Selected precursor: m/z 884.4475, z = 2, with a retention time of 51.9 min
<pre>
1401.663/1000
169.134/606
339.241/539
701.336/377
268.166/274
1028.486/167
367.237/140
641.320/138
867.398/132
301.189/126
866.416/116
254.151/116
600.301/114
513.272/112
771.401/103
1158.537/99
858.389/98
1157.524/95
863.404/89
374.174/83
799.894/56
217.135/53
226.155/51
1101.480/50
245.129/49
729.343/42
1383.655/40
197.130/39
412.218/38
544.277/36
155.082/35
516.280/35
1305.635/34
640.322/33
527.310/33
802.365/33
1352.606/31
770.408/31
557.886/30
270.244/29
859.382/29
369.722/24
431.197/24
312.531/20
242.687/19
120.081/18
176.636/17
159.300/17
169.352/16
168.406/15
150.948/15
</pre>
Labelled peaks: y3 at 301.189, y5 at 513.272, y6 at 600.301, y7 at 729.343, y8 at 858.389, y10 at 1028.486, y11 at 1157.524, y13 at 1401.663, y13++ at 701.336, b3 at 268.166, b4 at 367.237, y2-H2O at 226.155, y13-H2O at 1383.655, a4 at 339.241, int(GP) at 155.082, int(PV-CO) at 169.134, int(PV) at 197.130, int(PF-CO) at 217.135, int(PF) at 245.129, int(GPV) at 254.151, int(PFE) at 374.174, int(PFEG) at 431.197, int(PFEGL) at 544.277, imm(F) at 120.081, y11 M+1 at 1158.537
Leading candidate: LGPVPFEGLEESPN[Deamidated]GPK
How sure: confident
Modified residues: deamidation on N14 | Elemental formula: C80H122N18O27 | Mass error: +4.4 ppm | Cleavages seen: 9 of 16 | Organism: Homo sapiens | Stretches of unproven order: L1-P3, P5-F6, G8-L9, P13-N14, G15-K17

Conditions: The sample was sourced from Homo sapiens. Proteins were proteolysed with trypsin. Fragmentation: HCD.